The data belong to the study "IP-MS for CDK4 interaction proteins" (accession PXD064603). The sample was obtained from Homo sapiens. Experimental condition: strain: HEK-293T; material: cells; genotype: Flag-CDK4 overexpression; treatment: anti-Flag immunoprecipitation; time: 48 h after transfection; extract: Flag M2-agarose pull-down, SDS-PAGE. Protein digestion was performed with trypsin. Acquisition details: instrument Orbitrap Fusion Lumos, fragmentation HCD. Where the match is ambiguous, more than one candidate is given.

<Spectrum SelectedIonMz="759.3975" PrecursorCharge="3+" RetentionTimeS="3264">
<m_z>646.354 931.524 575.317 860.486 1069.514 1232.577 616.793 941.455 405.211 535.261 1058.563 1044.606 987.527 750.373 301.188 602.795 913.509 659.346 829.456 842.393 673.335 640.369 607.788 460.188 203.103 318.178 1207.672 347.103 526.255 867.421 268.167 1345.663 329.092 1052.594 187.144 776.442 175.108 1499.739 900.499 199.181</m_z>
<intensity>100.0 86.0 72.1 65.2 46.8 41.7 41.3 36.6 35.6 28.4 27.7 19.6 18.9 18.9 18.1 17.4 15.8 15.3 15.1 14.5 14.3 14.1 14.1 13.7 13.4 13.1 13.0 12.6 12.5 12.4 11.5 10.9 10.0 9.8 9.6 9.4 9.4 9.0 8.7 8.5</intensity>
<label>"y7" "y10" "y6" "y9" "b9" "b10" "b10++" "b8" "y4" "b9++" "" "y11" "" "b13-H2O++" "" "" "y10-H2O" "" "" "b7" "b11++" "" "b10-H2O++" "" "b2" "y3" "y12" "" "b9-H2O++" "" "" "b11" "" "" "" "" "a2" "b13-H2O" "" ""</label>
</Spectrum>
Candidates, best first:
1) TTSC(+71.04)QHLVQYLATIAGISGNK - fair